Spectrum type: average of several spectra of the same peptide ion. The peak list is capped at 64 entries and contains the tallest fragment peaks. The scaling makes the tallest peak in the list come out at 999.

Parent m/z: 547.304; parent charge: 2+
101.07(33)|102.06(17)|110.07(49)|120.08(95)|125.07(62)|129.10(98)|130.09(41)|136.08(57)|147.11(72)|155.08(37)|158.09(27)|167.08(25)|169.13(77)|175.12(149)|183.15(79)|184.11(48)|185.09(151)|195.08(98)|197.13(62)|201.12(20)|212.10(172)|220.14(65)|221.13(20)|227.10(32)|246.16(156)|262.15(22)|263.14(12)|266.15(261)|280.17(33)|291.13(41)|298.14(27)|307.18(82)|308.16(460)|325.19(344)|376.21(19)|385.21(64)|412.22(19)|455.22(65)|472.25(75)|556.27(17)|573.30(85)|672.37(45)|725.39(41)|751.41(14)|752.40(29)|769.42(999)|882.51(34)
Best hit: NPIPVTPEAR
Reliability: very high, 99%
PTMs: none | Elemental formula: C48H80N14O15 | Monoisotopic mass: 1092.5928 Da | Matched intensity: 71% | Taxon: Escherichia coli
Identified fragments: imm(E) (102.06), y1-17 (158.09), internal-PV-28 (169.13), y1 (175.12), a2 (184.11), b2-17 (195.08), internal-PV (197.13), internal-VT (201.12), b2 (212.10), internal-PE (227.10), y2 (246.16), internal-PEA (298.14), b3-18 (307.18), b3-17 (308.16), b3 (325.19), y7-18(2+) (376.21), y7(2+) (385.21), y4-17 (455.22), y4 (472.25), y5-17 (556.27), y5 (573.30), y6 (672.37), y7-18 (751.41), y7-17 (752.40), y7 (769.42), y8 (882.51)

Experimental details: The sample comes from Escherichia coli. Dissociation method: HCD.